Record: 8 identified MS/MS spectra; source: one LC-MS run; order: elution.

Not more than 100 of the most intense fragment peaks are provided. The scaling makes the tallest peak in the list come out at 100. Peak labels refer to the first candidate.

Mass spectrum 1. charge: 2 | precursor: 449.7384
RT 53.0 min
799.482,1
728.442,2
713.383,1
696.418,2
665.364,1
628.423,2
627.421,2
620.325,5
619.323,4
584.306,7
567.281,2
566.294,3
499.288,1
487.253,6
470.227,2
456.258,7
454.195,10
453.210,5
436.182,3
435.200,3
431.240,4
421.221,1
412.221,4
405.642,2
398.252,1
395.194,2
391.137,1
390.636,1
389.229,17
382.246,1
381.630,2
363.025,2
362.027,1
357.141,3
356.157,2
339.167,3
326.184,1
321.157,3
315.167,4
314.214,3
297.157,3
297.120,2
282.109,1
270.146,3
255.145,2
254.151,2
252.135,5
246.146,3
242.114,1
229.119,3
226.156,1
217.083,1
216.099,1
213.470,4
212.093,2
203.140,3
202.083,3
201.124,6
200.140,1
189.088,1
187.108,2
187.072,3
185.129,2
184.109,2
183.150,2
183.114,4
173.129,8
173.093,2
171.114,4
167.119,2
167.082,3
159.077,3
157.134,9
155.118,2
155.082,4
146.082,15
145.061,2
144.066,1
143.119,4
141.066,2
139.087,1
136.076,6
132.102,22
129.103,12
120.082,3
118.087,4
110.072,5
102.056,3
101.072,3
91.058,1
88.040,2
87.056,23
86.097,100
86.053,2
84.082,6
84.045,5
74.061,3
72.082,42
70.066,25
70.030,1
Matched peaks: y1 +L = 132.102 | y2 +N = 246.146 | y5 +PGS = 487.253 | y6 +P = 584.306 | b2 +IS = 201.124 | b3 +N = 315.167 | b4 +P = 412.221 | b6 +PG = 566.294 | y2-NH3 = 229.119 | y5-NH3 = 470.227 | y6-NH3 = 567.281 | b2-H2O = 183.114 | b3-H2O = 297.157 | b4-NH3 = 395.194 | a2 = 173.129 | int PGS = 242.114 | int PPG = 252.135 | int PPGS = 339.167 | int PGSN = 356.157 | int PPGSN = 453.210 | imm. P = 70.066 | imm. L/I = 86.097 | imm. N = 87.056
ID: ISNPPGSNL, probability 99%
Calculated monoisotopic mass: 897.4556 Da
Precursor error: +7.4 ppm
Stretches of unproven order: I1-S2, P5-G6

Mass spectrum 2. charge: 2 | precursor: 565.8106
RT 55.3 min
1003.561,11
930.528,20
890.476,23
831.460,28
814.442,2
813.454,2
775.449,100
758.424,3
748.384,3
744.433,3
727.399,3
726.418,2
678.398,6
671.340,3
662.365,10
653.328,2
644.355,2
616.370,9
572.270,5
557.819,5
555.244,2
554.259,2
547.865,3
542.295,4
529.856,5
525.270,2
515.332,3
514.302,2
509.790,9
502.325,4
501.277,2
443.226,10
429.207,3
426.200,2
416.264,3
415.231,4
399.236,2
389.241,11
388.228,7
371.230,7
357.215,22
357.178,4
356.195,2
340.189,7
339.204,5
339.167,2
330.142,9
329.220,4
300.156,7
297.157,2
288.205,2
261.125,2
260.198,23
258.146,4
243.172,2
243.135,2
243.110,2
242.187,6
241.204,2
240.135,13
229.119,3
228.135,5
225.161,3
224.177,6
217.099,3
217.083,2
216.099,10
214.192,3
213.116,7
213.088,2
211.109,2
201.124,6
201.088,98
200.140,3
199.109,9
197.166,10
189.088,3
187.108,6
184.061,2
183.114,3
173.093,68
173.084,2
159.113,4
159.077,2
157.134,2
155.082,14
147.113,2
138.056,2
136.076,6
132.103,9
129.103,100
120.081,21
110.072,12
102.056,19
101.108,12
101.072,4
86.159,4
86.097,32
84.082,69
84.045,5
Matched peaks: y1 +L = 132.103 | y2 +K = 260.198 | y3 +E = 389.241 | y4 +I = 502.325 | y5 +N = 616.370 | y6 +Q = 744.433 | y7 +S = 831.460 | y8 +V = 930.528 | b2 +AE = 201.088 | b3 +V = 300.156 | y2-NH3 = 243.172 | y3-H2O = 371.230 | y6-H2O = 726.418 | y6-NH3 = 727.399 | y7-H2O = 813.454 | a2 = 173.093 | int SQN = 330.142 | int NIE-H2O = 339.167 | int QNI = 356.195 | int NIE = 357.178 | int SQNI = 443.226 | imm. E-H2O = 84.045 | imm. K-NH3 = 84.082 | imm. L/I = 86.097 | imm. Q = 101.072 | imm. K = 101.108 | imm. E = 102.056
ID: AEVSQNIEKL, probability 99%
Calculated monoisotopic mass: 1129.5979 Da
Precursor error: +7.7 ppm
Stretches of unproven order: A1-E2
Another precursor seems to contribute: KLDPYVQRL, charge 2, m/z 566.33; its peaks: b2 = 242.187 | y2 = 288.205 | b3 = 357.215 | y3 = 416.264 | y4 = 515.332 | y5 = 678.398 | y6 = 775.449 | y7 = 890.476 | y8 = 1003.561

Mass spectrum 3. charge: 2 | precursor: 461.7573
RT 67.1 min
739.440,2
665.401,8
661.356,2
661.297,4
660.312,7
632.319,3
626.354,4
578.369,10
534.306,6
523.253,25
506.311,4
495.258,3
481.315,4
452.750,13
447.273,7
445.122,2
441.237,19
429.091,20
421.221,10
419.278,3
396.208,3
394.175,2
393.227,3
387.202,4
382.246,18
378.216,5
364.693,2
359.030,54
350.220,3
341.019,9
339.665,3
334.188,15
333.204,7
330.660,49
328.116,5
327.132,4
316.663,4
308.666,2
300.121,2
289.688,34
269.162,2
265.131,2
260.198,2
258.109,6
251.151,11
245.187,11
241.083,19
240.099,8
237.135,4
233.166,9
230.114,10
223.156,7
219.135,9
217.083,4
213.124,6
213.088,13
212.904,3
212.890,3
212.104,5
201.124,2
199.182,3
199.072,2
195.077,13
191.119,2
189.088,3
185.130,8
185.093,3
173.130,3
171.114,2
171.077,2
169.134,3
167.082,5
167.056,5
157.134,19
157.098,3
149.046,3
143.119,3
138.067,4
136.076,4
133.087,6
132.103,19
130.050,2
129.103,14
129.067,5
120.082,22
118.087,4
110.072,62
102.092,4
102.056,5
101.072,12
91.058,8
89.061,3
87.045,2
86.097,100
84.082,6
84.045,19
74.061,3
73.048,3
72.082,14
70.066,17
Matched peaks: y1 +L = 132.103 | y2 +I = 245.187 | y3 +H = 382.246 | y4 +V = 481.315 | y5 +P = 578.369 | y5^2 = 289.688 | y6 +S = 665.401 | y6^2 = 333.204 | b2 +QE = 258.109 | b6^2 = 339.665 | b7^2 +I = 396.208 | b2-H2O = 240.099 | b2-NH3 = 241.083 | b3-H2O = 327.132 | b3-NH3 = 328.116 | b5-H2O = 523.253 | b6-H2O = 660.312 | b6-NH3 = 661.297 | b6-H2O^2 = 330.660 | b7-H2O^2 = 387.202 | a1 = 101.072 | a2 = 230.114 | p-H2O^2 = 452.750 | int SP-CO = 157.098 | int SP-H2O = 167.082 | int SP = 185.093 | int ES-CO = 189.088 | int ES-H2O = 199.072 | int ES = 217.083 | int HI-CO = 223.156 | int VH = 237.135 | int HI = 251.151 | int PVH = 334.188 | int VHI = 350.220 | int SPVH = 421.221 | int PVHI = 447.273 | imm. P = 70.066 | imm. V = 72.082 | imm. E-H2O = 84.045 | imm. L/I = 86.097 | imm. E = 102.056 | imm. H = 110.072
ID: QESPVHIL, probability 99%
Calculated monoisotopic mass: 921.4920 Da
Precursor error: +8.7 ppm
Stretches of unproven order: Q1-E2

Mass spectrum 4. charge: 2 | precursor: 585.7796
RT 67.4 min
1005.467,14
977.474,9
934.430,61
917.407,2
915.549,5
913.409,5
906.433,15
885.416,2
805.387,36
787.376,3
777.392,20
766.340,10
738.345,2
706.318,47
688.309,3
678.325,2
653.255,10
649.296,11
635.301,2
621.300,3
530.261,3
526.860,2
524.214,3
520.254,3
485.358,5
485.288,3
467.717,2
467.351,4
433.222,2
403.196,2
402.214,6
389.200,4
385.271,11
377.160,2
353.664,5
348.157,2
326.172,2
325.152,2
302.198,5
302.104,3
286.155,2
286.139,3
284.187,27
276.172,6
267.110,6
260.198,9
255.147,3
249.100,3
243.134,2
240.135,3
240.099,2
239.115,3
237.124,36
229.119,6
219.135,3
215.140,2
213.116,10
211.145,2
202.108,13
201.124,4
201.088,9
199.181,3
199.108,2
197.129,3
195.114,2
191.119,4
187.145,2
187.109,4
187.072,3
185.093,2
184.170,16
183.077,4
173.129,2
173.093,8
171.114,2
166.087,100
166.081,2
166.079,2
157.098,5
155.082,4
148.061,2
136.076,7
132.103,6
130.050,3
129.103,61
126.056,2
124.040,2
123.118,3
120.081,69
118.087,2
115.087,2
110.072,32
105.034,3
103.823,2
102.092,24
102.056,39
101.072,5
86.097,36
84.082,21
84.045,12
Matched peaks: y1 +F = 166.087 | y2 +A = 237.124 | b2 +RE = 286.155 | b3 +F = 433.222 | b4 +S = 520.254 | b5 +E = 649.296 | b5^2 = 325.152 | b6 +G = 706.318 | b6^2 = 353.664 | b7 +V = 805.387 | b7^2 = 403.196 | b8 +E = 934.430 | b8^2 = 467.717 | b9 +A = 1005.467 | y3-H2O = 348.157 | b6-H2O = 688.309 | b7-H2O = 787.376 | b8-NH3 = 917.407 | a5 = 621.300 | a6 = 678.325 | a7 = 777.392 | a8 = 906.433 | a9 = 977.474 | int GV-CO = 129.103 | int GV = 157.098 | int EA-CO = 173.093 | int EA-H2O = 183.077 | int EG = 187.072 | int EA = 201.088 | int VE-CO = 201.124 | int VE = 229.119 | int EGV = 286.139 | imm. E-H2O = 84.045 | imm. E = 102.056 | imm. F = 120.081
ID: REFSEGVEAF, probability 99%
Calculated monoisotopic mass: 1169.5353 Da
Precursor error: +8.0 ppm
Stretches of unproven order: R1-E2

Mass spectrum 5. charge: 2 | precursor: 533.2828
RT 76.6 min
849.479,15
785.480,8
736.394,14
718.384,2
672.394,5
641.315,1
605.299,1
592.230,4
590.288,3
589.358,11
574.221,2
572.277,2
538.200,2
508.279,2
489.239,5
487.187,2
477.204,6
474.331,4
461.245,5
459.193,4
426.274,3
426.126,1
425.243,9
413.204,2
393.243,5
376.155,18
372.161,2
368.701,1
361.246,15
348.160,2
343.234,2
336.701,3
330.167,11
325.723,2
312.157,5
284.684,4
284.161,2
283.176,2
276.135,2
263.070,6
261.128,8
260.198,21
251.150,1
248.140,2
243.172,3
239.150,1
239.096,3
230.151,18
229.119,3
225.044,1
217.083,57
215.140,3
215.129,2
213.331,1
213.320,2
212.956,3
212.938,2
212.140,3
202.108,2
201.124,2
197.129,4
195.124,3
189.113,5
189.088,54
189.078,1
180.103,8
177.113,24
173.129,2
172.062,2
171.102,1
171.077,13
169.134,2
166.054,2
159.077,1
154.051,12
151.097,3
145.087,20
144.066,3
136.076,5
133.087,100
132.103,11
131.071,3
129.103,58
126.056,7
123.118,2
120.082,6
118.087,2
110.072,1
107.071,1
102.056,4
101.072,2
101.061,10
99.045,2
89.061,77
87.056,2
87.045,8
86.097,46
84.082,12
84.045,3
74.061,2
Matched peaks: y1 +L = 132.103 | y2 +K = 260.198 | y3 +T = 361.246 | y4 +I = 474.331 | y5 +D = 589.358 | y6 +M[Oxidation] = 736.394 | y6^2 = 368.701 | y7 +L = 849.479 | y7^2 = 425.243 | b2 +SE = 217.083 | b3 +L = 330.167 | b4 +M[Oxidation] = 477.204 | b5 +D = 592.230 | y2-NH3 = 243.172 | y3-H2O = 343.234 | y6-CH4SO = 672.394 | y6-H2O = 718.384 | y6-CH4SO^2 = 336.701 | y7-CH4SO = 785.480 | y7-CH4SO^2 = 393.243 | b3-H2O = 312.157 | b4-CH4SO = 413.204 | b4-H2O = 459.193 | b5-H2O = 574.221 | b6-CH4SO = 641.315 | a2 = 189.088 | int LM[Oxidation]D = 376.155 | int LM[Oxidation]DI = 489.239 | imm. T = 74.061 | imm. E-H2O = 84.045 | imm. K-NH3 = 84.082 | imm. L/I = 86.097 | imm. E = 102.056
ID: SELM[Oxidation]DITKL, probability 99%
Calculated monoisotopic mass: 1064.5424 Da
Precursor error: +8.1 ppm
Stretches of unproven order: S1-E2

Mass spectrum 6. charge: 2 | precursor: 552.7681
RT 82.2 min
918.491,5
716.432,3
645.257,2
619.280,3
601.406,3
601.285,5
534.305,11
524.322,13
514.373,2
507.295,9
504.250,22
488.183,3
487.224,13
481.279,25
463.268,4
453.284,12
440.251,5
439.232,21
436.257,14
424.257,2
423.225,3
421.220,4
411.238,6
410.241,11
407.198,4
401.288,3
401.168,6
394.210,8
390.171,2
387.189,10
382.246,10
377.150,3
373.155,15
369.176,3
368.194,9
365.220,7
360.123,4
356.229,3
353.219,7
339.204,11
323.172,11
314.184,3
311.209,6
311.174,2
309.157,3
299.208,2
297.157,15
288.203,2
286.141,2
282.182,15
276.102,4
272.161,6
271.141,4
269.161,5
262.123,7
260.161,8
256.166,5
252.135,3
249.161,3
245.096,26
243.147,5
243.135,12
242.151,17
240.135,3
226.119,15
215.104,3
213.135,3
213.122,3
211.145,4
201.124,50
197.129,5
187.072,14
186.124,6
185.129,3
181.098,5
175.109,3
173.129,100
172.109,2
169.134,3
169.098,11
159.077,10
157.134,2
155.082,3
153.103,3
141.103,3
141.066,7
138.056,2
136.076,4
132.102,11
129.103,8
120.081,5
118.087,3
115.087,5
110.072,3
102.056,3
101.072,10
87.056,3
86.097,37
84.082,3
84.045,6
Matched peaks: y1 +L = 132.102 | y2 +Q = 260.161 | y3 +M[Oxidation] = 407.198 | y4 +P = 504.250 | y5 +D = 619.280 | b2 +SL = 201.124 | b3 +A = 272.161 | b4 +D = 387.189 | b6 +VD = 601.285 | y2-H2O = 242.151 | y2-NH3 = 243.135 | y3-NH3 = 390.171 | y4-CH4SO = 440.251 | y4-NH3 = 487.224 | b4-H2O = 369.176 | a2 = 173.129 | int ADV = 286.141 | int DPM[Oxidation] = 360.123 | int PM[Oxidation]Q = 373.155 | int ADVD = 401.168 | int DPM[Oxidation]Q = 488.183 | imm. Q-NH3 = 84.045 | imm. L/I = 86.097 | imm. Q = 101.072
ID: SLADVDPM[Oxidation]QL, probability 99%
Calculated monoisotopic mass: 1103.5169 Da
Precursor error: +4.3 ppm
Stretches of unproven order: S1-L2

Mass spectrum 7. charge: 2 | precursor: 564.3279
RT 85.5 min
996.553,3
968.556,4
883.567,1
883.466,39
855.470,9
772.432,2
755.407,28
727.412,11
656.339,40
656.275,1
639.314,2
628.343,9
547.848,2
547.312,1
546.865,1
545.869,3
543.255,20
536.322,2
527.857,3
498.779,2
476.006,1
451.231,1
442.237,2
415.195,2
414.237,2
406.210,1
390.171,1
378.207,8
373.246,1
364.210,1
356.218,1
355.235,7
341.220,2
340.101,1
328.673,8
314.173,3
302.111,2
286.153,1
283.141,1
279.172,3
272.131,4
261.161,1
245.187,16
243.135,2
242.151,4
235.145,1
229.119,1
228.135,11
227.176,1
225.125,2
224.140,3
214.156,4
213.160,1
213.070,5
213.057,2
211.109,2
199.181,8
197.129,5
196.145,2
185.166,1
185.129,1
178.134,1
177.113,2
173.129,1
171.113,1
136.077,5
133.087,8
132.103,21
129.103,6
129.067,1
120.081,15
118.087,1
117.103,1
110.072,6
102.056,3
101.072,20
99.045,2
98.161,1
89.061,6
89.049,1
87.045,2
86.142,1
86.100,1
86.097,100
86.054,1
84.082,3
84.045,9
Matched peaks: y1 +L = 132.103 | y2 +L = 245.187 | y3 +Q = 373.246 | b2 +RE = 286.153 | b3 +E = 415.195 | b4 +Q = 543.255 | b4^2 = 272.131 | b5 +I = 656.339 | b5^2 = 328.673 | b6 +V = 755.407 | b6^2 = 378.207 | b7 +Q = 883.466 | b7^2 = 442.237 | b8 +L = 996.553 | b8^2 = 498.779 | y2-H2O = 227.176 | y3-H2O = 355.235 | y3-NH3 = 356.218 | b5-NH3 = 639.314 | a5 = 628.343 | a6 = 727.412 | a7 = 855.470 | a8 = 968.556 | int IV-CO = 185.166 | int IV = 213.160 | int QI-CO = 214.156 | int VQ = 228.135 | int QI = 242.151 | int QIV = 341.220 | imm. E-H2O = 84.045 | imm. L/I = 86.097 | imm. Q = 101.072 | imm. E = 102.056
ID: REEQIVQLL, probability 99%
Calculated monoisotopic mass: 1126.6346 Da
Precursor error: +5.9 ppm
Stretches of unproven order: R1-E2

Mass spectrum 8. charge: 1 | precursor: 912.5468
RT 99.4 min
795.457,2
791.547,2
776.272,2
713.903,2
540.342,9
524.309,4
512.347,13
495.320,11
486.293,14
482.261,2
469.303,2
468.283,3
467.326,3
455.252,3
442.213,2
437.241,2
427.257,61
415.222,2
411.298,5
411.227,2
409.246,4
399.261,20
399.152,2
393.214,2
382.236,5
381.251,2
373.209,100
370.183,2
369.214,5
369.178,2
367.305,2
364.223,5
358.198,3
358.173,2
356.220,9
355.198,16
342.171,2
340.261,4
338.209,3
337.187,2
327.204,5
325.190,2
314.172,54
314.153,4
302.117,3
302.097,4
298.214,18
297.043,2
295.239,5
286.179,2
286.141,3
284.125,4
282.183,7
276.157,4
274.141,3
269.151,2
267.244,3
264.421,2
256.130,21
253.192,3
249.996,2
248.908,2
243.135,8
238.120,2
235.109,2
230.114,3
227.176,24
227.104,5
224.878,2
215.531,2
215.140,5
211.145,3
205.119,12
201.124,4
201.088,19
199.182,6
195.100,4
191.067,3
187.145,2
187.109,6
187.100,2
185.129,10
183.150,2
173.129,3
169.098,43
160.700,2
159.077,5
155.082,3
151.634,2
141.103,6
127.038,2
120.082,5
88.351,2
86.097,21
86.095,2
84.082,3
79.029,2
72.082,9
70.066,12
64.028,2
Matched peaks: y2 +SV = 205.119 | y3 +A = 276.157 | y4 +P = 373.209 | y5 +L = 486.293 | b2 +LL = 227.176 | b3 +A = 298.214 | b4 +E = 427.257 | b5 +L = 540.342 | y2-H2O = 187.109 | y4-H2O = 355.198 | y5-H2O = 468.283 | b4-H2O = 409.246 | a2 = 199.182 | a4 = 399.261 | a5 = 512.347 | int PA-CO = 141.103 | int AS = 159.077 | int PA = 169.098 | int LP-CO = 183.150 | int LA = 185.129 | int AE = 201.088 | int LP = 211.145 | int EL-CO = 215.140 | int PAS-H2O = 238.120 | int EL = 243.135 | int PAS = 256.130 | int LPA = 282.183 | int LAE = 314.172 | int LPAS = 369.214 | int AELP = 411.227 | imm. P = 70.066 | imm. V = 72.082 | imm. L/I = 86.097
ID: LLAELPASV, probability 99%
Calculated monoisotopic mass: 911.5328 Da
Precursor error: +7.4 ppm
Stretches of unproven order: S8-V9

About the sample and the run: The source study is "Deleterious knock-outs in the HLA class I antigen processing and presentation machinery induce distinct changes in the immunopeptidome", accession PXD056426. The sample was taken from Homo sapiens. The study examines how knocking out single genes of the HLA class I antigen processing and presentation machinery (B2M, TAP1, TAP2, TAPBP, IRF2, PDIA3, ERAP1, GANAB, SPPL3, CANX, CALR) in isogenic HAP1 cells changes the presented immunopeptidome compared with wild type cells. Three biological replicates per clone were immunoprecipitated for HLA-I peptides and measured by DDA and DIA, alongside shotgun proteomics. Sample conditions: strain: HAP1; material: cultured cells; extract: HLA class I immunopeptides (W6/32 immunoprecipitation). Enzyme: none (no digestion step). MS2 spectra: HCD, acquired on Q Exactive HF.